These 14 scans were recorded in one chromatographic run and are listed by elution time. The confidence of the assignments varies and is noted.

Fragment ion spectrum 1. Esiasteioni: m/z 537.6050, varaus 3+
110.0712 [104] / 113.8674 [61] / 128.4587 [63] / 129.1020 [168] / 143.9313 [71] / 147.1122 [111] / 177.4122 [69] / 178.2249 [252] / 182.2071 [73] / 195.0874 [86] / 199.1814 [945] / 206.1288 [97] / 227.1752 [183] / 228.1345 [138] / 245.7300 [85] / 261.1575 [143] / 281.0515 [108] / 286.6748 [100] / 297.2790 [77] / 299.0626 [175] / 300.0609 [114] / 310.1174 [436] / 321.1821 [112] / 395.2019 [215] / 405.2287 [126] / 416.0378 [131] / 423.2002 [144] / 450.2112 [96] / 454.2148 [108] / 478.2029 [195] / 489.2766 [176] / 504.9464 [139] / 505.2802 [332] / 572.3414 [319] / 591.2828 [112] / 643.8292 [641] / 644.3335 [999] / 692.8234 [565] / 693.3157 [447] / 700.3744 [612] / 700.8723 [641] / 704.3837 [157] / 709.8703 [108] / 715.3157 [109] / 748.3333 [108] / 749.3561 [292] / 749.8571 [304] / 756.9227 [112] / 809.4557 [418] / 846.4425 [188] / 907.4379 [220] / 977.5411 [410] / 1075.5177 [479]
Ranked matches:
  LLDGHPAPAS[Phospho]PAKEK (prob. 98%)
Marked peaks: 110.0712 is immonium H | 129.1020 is y1-18 | 147.1122 is y1 | 195.0874 is internal-GH | 199.1814 is a2 | 227.1752 is b2 | 286.6748 is y5^2 | 310.1174 is internal-DGH | 321.1821 is y6-98^2 | 405.2287 is y8-98^2 | 423.2002 is internal-LDGH | 454.2148 is y8^2 | 489.2766 is y10-98^2 | 504.9464 is p-98^3 | 572.3414 is y5 | 643.8292 is y13-98^2 | 644.3335 is y13-98^2 iso1 | 692.8234 is y13^2 | 700.3744 is y14-98^2 | 700.8723 is y14-98^2 iso1 | 704.3837 is b7 | 749.3561 is y14^2 | 749.8571 is y14^2 iso1 | 809.4557 is y8-98 | 907.4379 is y8 | 977.5411 is y10-98 | 1075.5177 is y10

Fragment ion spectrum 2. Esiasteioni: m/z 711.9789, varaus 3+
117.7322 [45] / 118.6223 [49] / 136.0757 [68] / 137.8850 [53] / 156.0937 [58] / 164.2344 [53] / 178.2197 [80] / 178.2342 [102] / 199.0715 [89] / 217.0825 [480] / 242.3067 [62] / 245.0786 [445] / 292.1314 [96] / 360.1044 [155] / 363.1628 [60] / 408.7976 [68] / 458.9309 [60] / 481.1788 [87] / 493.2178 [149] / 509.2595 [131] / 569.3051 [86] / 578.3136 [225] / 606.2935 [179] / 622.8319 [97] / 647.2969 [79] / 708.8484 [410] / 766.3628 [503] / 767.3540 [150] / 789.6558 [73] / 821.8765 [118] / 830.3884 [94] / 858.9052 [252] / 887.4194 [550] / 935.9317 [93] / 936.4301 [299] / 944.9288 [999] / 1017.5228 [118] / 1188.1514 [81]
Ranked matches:
  DEDGGQDGDQVGHEDLYKR selected as M+1 (prob. 90%)
Marked peaks: 136.0757 is immonium Y | 217.0825 is a2 | 245.0786 is b2 | 360.1044 is b3 | 509.2595 is y8^2 | 622.8319 is y10^2 | 708.8484 is y12^2 | 766.3628 is y13^2 | 821.8765 is y14-17^2 | 830.3884 is y14^2 | 858.9052 is y15^2 | 887.4194 is y16^2 | 935.9317 is y17-18^2 | 936.4301 is y17-18^2 iso1 | 944.9288 is y17^2 | 1017.5228 is y8

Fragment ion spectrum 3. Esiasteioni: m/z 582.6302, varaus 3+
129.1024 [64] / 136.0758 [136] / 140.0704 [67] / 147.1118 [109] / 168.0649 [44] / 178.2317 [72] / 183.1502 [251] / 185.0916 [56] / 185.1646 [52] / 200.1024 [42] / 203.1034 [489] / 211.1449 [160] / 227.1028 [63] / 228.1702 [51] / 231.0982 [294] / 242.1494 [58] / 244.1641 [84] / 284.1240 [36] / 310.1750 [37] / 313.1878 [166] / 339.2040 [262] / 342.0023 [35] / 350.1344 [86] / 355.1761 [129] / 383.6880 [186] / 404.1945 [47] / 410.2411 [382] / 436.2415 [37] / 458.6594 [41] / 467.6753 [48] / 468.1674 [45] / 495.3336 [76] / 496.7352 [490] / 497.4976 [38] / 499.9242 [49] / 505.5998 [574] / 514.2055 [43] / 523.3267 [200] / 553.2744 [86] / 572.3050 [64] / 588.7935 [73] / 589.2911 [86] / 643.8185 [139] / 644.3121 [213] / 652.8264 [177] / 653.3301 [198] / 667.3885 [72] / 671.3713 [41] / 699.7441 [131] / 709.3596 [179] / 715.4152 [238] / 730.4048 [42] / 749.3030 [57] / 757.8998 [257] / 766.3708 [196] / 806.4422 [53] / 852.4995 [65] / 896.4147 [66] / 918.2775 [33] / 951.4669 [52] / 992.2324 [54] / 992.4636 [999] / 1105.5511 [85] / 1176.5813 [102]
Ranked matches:
  TEPLQALPEGPAHC[Carbamidomethyl]PK selected as M+1 (prob. 99%)
Marked peaks: 129.1024 is y1-18 | 147.1118 is y1 | 183.1502 is internal-PL-28 | 200.1024 is internal-QA | 203.1034 is a2 | 211.1449 is internal-PL | 227.1028 is internal-EP | 231.0982 is b2 | 242.1494 is internal-LQ | 244.1641 is y2 | 284.1240 is internal-PEG | 313.1878 is internal-LQA | 339.2040 is internal-PLQ | 355.1761 is y6^2 | 383.6880 is y7^2 | 404.1945 is y3 | 410.2411 is internal-PLQA | 496.7352 is y9^2 | 505.5998 is y14^3 | 523.3267 is internal-PLQAL | 553.2744 is y10^2 | 588.7935 is y11^2 | 589.2911 is y11^2 iso1 | 643.8185 is y12-18^2 | 644.3121 is y12-17^2 | 652.8264 is y12^2 | 653.3301 is y12^2 iso1 | 709.3596 is y13^2 | 757.8998 is y14^2 | 766.3708 is y7 | 992.4636 is y9 | 1105.5511 is y10 | 1176.5813 is y11

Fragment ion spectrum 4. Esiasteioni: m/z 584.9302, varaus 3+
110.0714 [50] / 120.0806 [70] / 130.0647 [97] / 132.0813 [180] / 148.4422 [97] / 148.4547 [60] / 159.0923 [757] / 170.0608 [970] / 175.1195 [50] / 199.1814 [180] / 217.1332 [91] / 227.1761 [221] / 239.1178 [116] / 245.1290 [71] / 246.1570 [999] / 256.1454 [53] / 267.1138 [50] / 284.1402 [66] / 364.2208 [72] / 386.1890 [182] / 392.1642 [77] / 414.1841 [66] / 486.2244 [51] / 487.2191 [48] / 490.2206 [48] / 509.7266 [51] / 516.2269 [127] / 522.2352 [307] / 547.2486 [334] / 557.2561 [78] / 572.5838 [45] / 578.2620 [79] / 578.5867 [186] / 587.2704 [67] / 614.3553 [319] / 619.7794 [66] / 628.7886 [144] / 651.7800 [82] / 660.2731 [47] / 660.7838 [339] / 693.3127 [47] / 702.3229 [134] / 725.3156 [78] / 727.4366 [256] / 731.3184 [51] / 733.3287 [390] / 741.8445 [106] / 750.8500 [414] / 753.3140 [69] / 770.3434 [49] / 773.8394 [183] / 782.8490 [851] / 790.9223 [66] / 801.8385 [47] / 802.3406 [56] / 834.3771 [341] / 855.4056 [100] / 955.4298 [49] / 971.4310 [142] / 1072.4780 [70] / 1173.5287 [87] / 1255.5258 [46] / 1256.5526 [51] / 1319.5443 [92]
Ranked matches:
  WPFM[Oxidation]TTHTWGEDAR selected as M+2 (prob. 99%)
Marked peaks: 110.0714 is immonium H | 120.0806 is immonium F | 159.0923 is immonium W | 175.1195 is y1 | 217.1332 is internal-PF-28 | 245.1290 is internal-PF | 246.1570 is y2 | 256.1454 is a2 | 284.1402 is b2 | 392.1642 is internal-PFM[Oxidation] | 486.2244 is y8^2 | 509.7266 is b8^2 | 522.2352 is y13^3 | 547.2486 is y5 | 578.2620 is p-18^3 | 578.5867 is p-17^3 | 587.2704 is y10^2 | 628.7886 is y11-64^2 | 651.7800 is y11-18^2 | 660.7838 is y11^2 | 725.3156 is y12-18^2 | 731.3184 is internal-PFM[Oxidation]TTH | 733.3287 is y6 | 750.8500 is y13-64^2 | 753.3140 is b12^2 | 773.8394 is y13-18^2 | 782.8490 is y13^2 | 834.3771 is y7 | 971.4310 is y8 | 1072.4780 is y9 | 1173.5287 is y10

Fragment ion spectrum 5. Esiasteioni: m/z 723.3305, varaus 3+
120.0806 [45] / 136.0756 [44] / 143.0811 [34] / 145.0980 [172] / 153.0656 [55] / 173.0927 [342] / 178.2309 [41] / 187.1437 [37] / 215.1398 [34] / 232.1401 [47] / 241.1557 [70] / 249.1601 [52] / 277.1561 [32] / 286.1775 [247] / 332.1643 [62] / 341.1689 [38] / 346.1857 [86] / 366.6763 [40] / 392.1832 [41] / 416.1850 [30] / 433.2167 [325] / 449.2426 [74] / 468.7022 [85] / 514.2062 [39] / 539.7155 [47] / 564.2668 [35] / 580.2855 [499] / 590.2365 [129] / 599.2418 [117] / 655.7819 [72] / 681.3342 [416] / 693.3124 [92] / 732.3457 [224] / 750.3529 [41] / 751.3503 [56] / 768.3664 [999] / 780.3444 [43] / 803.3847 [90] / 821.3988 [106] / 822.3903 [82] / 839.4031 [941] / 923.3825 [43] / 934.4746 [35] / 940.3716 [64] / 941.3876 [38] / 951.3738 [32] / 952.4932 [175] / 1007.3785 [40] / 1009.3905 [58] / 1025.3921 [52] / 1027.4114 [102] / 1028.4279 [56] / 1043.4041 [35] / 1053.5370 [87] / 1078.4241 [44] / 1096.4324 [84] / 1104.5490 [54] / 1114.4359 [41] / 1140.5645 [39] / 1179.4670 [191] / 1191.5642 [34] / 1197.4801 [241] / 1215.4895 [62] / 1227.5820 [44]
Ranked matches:
  TALYDESC[Carbamidomethyl]SSTLASTFSNGR selected as M+1 (prob. 99%)
Marked peaks: 120.0806 is immonium F | 136.0756 is immonium Y | 145.0980 is a2 | 173.0927 is b2 | 187.1437 is internal-TL-28 | 215.1398 is internal-TL | 232.1401 is y2 | 249.1601 is internal-LY-28 | 277.1561 is internal-LY | 286.1775 is b3 | 332.1643 is y6-18^2 | 341.1689 is y6^2 | 346.1857 is y3 | 392.1832 is internal-LYD | 416.1850 is y4-17 | 433.2167 is y4 | 449.2426 is b4 | 564.2668 is b5 | 580.2855 is y5 | 681.3342 is y6 | 693.3124 is b6 | 750.3529 is y7-18 | 751.3503 is y7-17 | 768.3664 is y7 | 780.3444 is b7 | 821.3988 is y8-18 | 822.3903 is y8-17 | 839.4031 is y8 | 934.4746 is y9-18 | 940.3716 is b8 | 941.3876 is y17^2 | 952.4932 is y9 | 1009.3905 is b9-18 | 1027.4114 is b9 | 1053.5370 is y10 | 1096.4324 is b10-18 | 1114.4359 is b10 | 1140.5645 is y11 | 1197.4801 is b11-18 | 1215.4895 is b11 | 1227.5820 is y12

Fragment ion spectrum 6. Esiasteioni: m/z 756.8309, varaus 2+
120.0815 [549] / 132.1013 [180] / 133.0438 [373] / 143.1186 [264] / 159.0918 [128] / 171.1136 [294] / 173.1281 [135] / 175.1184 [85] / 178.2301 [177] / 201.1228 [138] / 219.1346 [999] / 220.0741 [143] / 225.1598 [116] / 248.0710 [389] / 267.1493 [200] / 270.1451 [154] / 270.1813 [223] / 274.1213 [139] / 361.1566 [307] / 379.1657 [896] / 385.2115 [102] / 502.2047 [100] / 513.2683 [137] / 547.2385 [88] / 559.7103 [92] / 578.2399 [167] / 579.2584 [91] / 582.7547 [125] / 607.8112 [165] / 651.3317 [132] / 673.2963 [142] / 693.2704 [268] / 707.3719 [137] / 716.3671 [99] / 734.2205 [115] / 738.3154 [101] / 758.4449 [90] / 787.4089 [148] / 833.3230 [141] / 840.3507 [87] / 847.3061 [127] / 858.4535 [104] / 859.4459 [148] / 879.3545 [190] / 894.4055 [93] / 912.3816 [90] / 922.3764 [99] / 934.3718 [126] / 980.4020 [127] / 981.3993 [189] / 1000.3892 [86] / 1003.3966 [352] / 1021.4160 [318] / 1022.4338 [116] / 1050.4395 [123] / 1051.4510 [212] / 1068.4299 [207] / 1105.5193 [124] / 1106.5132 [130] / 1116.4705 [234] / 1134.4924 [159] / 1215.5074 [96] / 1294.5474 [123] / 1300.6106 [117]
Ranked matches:
  GIVDQC[Carbamidomethyl]C[Carbamidomethyl]TSIC[Carbamidomethyl]SL (prob. 99%)
Marked peaks: 132.1013 is y1 | 133.0438 is immonium C(cam) | 143.1186 is a2 | 171.1136 is b2 | 201.1228 is y2-18 | 219.1346 is y2 | 220.0741 is internal-C[Carbamidomethyl]S-28 | 248.0710 is internal-C[Carbamidomethyl]S | 270.1813 is b3 | 274.1213 is internal-IC[Carbamidomethyl] | 361.1566 is y3-18 | 379.1657 is y3 | 385.2115 is b4 | 513.2683 is b5 | 673.2963 is b6 | 833.3230 is b7 | 840.3507 is y7 | 934.3718 is b8 | 1000.3892 is y8 | 1003.3966 is b9-18 | 1021.4160 is b9 | 1116.4705 is b10-18 | 1134.4924 is b10 | 1294.5474 is b11

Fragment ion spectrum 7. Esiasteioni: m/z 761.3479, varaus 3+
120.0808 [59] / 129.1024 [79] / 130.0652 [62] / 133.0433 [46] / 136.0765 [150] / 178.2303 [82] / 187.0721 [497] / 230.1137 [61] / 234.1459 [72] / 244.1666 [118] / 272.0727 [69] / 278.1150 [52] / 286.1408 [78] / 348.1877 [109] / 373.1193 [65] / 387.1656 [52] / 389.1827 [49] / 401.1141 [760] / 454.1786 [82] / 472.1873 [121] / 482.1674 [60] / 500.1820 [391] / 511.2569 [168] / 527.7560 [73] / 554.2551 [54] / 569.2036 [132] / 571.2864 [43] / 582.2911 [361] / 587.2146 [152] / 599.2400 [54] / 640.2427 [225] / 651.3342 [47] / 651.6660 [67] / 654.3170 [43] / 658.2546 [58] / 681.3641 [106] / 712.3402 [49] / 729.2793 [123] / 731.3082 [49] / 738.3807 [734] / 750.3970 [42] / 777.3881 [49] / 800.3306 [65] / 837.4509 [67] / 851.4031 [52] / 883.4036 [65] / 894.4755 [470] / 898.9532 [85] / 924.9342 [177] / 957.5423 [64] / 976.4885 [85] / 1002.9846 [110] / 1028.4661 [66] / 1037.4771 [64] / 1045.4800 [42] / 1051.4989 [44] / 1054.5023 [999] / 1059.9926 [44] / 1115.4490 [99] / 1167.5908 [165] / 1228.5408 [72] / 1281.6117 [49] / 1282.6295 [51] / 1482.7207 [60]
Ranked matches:
  C[Pyro-carbamidomethyl]AGEVSAAASNNIC[Carbamidomethyl]GVGVAYNSK (prob. 70%)
Marked peaks: 129.1024 is y1-18 | 133.0433 is immonium C(cam) | 136.0765 is immonium Y | 187.0721 is internal-GE | 230.1137 is internal-SAA | 234.1459 is y2 | 272.0727 is b3 | 278.1150 is internal-YN | 286.1408 is internal-GEV | 348.1877 is y3 | 373.1193 is a4 | 387.1656 is internal-ASNN | 401.1141 is b4 | 472.1873 is a5 | 482.1674 is b5-18 | 500.1820 is b5 | 511.2569 is y4 | 527.7560 is y10^2 | 569.2036 is b6-18 | 582.2911 is y5 | 587.2146 is b6 | 640.2427 is b7-18 | 658.2546 is b7 | 681.3641 is y6 | 729.2793 is b8 | 738.3807 is y7 | 777.3881 is y15^2 | 800.3306 is b9 | 837.4509 is y8 | 883.4036 is y18-17^2 | 894.4755 is y9 | 1037.4771 is y10-17 | 1054.5023 is y10 | 1115.4490 is b12 | 1167.5908 is y11 | 1228.5408 is b13 | 1281.6117 is y12 | 1482.7207 is y14

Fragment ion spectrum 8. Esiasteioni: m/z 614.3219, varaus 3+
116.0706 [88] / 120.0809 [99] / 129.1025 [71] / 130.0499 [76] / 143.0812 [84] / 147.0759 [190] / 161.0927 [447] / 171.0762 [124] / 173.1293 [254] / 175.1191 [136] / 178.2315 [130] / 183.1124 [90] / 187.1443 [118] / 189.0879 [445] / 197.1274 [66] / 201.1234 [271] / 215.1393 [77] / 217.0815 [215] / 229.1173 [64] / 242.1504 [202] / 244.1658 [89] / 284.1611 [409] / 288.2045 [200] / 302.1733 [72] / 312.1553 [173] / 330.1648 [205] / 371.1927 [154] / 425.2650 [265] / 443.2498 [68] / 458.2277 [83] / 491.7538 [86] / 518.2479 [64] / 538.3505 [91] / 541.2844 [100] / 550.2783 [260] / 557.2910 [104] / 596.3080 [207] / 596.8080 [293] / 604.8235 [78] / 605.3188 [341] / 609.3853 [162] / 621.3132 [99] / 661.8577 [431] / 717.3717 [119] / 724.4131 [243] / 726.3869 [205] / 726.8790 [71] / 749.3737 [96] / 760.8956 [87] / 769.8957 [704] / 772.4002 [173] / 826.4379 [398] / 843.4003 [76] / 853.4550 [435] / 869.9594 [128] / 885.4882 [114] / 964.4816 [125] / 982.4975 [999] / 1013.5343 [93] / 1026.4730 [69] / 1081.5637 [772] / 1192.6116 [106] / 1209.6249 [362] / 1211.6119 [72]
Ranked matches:
  TSLSEIQVEEDALHLR selected as M+1 (prob. 99%)
Marked peaks: 161.0927 is a2 | 171.0762 is b2-18 | 173.1293 is internal-SL-28 | 175.1191 is y1 | 183.1124 is internal-SL-18 | 189.0879 is b2 | 201.1234 is internal-SL | 217.0815 is internal-SE | 229.1173 is internal-VE | 242.1504 is internal-IQ | 284.1611 is b3-18 | 288.2045 is y2 | 302.1733 is b3 | 312.1553 is internal-LSE-18 | 330.1648 is internal-LSE | 371.1927 is b4-18 | 425.2650 is y3 | 443.2498 is internal-LSEI | 458.2277 is internal-SEIQ | 491.7538 is y8^2 | 518.2479 is b5 | 538.3505 is y4 | 541.2844 is y9^2 | 596.3080 is y10-18^2 | 596.8080 is y10-17^2 | 605.3188 is y10^2 | 609.3853 is y5 | 661.8577 is y11^2 | 717.3717 is y12-18^2 | 724.4131 is y6 | 726.3869 is y12^2 | 760.8956 is y13-18^2 | 769.8957 is y13^2 | 826.4379 is y14^2 | 853.4550 is y7 | 869.9594 is y15^2 | 964.4816 is y8-18 | 982.4975 is y8 | 1081.5637 is y9 | 1192.6116 is y10-17 | 1209.6249 is y10

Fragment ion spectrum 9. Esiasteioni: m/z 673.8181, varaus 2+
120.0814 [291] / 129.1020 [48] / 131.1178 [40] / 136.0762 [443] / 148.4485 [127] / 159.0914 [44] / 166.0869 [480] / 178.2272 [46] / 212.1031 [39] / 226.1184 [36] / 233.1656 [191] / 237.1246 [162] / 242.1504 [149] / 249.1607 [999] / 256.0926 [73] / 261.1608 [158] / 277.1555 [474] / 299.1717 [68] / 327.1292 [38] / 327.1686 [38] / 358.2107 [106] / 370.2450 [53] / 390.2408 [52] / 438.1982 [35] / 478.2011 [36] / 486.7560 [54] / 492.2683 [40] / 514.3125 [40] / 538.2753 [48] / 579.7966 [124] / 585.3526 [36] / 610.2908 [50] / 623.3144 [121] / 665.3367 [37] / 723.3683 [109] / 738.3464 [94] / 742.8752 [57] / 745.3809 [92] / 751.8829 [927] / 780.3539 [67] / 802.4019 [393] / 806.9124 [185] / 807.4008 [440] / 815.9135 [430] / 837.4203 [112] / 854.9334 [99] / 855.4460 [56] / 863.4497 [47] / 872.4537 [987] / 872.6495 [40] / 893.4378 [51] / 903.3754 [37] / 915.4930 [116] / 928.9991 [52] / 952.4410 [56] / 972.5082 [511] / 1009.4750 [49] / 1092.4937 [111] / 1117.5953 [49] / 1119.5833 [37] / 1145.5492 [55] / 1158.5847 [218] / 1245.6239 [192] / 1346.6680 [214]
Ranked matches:
  FLYGEQVDGTAF (prob. 95%)
Marked peaks: 120.0814 is immonium F | 136.0762 is immonium Y | 166.0869 is y1 | 233.1656 is a2 | 237.1246 is y2 | 261.1608 is b2 | 610.2908 is b5 | 738.3464 is b6 | 837.4203 is b7 | 952.4410 is b8 | 1009.4750 is b9 | 1092.4937 is b10-18

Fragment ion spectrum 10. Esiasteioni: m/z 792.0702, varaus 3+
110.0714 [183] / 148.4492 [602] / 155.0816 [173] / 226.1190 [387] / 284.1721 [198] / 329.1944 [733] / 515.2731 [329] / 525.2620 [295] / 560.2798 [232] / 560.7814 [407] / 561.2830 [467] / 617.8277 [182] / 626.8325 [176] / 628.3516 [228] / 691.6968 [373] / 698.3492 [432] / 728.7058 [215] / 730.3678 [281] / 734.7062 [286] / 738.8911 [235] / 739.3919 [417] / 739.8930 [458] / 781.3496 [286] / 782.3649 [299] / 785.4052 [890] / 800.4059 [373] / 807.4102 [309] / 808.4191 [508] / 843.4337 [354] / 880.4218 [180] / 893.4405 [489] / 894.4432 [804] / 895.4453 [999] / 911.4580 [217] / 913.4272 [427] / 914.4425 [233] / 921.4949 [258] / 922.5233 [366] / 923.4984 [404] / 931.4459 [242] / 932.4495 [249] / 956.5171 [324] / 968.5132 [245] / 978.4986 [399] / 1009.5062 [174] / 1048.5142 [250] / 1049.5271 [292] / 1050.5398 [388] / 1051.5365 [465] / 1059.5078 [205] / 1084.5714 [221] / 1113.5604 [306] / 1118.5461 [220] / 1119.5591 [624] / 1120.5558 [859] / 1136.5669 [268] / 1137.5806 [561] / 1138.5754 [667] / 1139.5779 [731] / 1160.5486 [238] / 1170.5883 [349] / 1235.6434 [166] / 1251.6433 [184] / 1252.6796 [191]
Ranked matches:
  RETAGQSLLQQTQMGDIWPGR selected as M+2 (prob. 99%)
Marked peaks: 329.1944 is y3 | 515.2731 is y4 | 628.3516 is y5 | 800.4059 is y7 | 843.4337 is b8 | 913.4272 is y8-18 | 931.4459 is y8 | 932.4495 is y8 iso1 | 956.5171 is b9 | 1059.5078 is y9 | 1084.5714 is b10 | 1160.5486 is y10

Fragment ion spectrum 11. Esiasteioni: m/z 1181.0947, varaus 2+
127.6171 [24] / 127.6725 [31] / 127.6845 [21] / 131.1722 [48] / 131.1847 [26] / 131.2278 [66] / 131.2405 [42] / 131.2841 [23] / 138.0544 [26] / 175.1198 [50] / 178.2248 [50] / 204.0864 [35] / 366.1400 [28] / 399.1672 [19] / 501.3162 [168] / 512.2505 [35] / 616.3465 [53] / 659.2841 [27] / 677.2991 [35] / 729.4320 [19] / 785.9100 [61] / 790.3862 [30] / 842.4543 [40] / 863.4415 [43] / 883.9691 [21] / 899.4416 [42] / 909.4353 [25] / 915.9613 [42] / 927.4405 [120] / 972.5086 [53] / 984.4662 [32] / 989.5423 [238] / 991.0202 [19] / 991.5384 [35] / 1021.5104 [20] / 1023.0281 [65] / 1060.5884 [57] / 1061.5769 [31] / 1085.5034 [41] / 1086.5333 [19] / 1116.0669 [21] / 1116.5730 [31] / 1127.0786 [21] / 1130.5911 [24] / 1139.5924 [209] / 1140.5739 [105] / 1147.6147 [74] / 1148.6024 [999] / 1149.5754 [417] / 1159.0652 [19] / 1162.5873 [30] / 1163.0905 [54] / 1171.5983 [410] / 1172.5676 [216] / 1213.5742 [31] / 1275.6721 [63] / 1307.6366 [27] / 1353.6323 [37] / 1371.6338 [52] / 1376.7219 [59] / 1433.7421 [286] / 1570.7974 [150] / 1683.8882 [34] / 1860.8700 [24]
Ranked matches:
  EWTLM[Oxidation]LHGTQSAPYIDQVVR selected as M+1 (prob. 99%)
Marked peaks: 175.1198 is y1 | 399.1672 is b3-18 | 501.3162 is y4 | 512.2505 is b4-18 | 616.3465 is y5 | 659.2841 is b5-18 | 677.2991 is b5 | 729.4320 is y6 | 785.9100 is y14^2 | 790.3862 is b6 | 842.4543 is y15^2 | 863.4415 is b7-64 | 883.9691 is y16-64^2 | 899.4416 is a7 | 909.4353 is b7-18 | 915.9613 is y16^2 | 927.4405 is b7 | 972.5086 is y17^2 | 984.4662 is b8 | 989.5423 is y8 | 1021.5104 is b9-64 | 1023.0281 is y18^2 | 1060.5884 is y9 | 1085.5034 is b9 | 1116.0669 is y19^2 | 1116.5730 is y19^2 iso1 | 1130.5911 is y10-17 | 1147.6147 is y10 | 1149.5754 is b10-64 | 1171.5983 is p-18^2 | 1213.5742 is b10 | 1275.6721 is y11 | 1307.6366 is b12-64 | 1353.6323 is b12-18 | 1371.6338 is b12 | 1376.7219 is y12 | 1433.7421 is y13 | 1570.7974 is y14 | 1683.8882 is y15

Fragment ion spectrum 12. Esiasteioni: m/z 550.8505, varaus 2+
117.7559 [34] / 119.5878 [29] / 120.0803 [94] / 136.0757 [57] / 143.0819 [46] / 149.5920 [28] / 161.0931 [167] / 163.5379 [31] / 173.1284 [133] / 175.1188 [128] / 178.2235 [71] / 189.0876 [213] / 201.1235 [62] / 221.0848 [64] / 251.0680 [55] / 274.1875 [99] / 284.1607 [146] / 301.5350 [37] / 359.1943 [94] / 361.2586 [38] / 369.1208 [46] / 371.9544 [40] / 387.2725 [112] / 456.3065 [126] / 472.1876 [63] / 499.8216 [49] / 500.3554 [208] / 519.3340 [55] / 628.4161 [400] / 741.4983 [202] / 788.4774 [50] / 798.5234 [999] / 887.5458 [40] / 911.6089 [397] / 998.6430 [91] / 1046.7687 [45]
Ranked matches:
  TSLGLQLLVR selected as M+1 (prob. 99%)
Marked peaks: 161.0931 is a2 | 173.1284 is internal-SL-28 | 175.1188 is y1 | 189.0876 is b2 | 201.1235 is internal-SL | 274.1875 is y2 | 284.1607 is b3-18 | 359.1943 is b4 | 387.2725 is y3 | 456.3065 is y8^2 | 499.8216 is y9^2 | 500.3554 is y4 | 628.4161 is y5 | 741.4983 is y6 | 798.5234 is y7 | 911.6089 is y8 | 998.6430 is y9

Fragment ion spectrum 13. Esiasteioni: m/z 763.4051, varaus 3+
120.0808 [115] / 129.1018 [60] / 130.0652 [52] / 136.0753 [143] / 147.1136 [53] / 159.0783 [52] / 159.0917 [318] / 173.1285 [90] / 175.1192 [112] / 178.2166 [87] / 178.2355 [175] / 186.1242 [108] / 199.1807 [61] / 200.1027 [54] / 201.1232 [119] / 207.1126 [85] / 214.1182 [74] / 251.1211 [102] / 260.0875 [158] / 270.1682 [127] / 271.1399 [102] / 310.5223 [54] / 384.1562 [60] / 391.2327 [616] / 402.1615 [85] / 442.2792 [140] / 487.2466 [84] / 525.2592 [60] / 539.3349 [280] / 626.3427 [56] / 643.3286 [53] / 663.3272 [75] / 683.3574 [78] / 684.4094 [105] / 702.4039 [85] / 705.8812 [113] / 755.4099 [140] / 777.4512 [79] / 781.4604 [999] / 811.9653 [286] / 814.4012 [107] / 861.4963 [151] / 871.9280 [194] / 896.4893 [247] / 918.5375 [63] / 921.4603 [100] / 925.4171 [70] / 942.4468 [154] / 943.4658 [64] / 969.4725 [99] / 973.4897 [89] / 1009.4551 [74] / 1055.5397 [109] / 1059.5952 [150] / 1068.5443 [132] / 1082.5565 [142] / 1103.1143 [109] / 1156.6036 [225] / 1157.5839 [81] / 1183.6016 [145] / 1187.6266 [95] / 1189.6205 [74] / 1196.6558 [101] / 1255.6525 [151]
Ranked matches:
  VTGLTTSTTELTWDPPVLAER selected as M+1 (prob. 90%)
Marked peaks: 159.0917 is immonium W | 173.1285 is a2 | 175.1192 is y1 | 201.1232 is b2 | 391.2327 is y7^2 | 684.4094 is y6 | 781.4604 is y7 | 896.4893 is y8 | 973.4897 is b10-18 | 1082.5565 is y9 | 1183.6016 is y10 | 1187.6266 is b12-18

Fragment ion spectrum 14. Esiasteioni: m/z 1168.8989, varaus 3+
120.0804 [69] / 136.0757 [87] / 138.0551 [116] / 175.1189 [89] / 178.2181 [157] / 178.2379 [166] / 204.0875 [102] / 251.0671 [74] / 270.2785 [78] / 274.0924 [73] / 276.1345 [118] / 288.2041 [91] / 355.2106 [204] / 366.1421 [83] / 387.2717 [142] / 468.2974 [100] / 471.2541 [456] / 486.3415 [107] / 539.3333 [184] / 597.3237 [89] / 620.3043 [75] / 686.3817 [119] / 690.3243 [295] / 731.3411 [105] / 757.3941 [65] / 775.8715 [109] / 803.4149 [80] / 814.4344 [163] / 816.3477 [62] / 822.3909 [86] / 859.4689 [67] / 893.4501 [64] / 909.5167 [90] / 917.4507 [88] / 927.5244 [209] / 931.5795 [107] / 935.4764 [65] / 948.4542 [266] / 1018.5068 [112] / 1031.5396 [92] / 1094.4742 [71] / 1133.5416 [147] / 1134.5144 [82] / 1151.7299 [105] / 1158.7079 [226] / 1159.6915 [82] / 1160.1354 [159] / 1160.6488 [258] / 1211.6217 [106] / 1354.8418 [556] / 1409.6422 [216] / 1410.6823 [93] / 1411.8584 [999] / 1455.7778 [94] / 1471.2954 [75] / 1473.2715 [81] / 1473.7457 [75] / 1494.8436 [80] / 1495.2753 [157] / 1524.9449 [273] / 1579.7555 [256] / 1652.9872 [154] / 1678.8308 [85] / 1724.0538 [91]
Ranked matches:
  FQSSAVMALQEASEAYLVGLFEDTNLC[Trioxidation]AIHAK (prob. 40%)
Marked peaks: 120.0804 is immonium F | 136.0757 is immonium Y | 276.1345 is b2 | 355.2106 is y3 | 468.2974 is y4 | 539.3333 is y5 | 620.3043 is b6 | 690.3243 is y6 | 803.4149 is y7 | 822.3909 is b8 | 917.4507 is y8 | 935.4764 is b9 | 1018.5068 is y9 | 1133.5416 is y10 | 1409.6422 is y12 | 1579.7555 is y14 | 1678.8308 is y15

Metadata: Sample organism: Mus musculus. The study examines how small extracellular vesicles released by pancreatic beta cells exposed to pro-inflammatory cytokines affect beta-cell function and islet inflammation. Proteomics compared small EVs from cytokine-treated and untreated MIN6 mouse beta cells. Proteolysis was carried out with trypsin. Spectra were acquired by HCD fragmentation; the instrument was Orbitrap Fusion Lumos.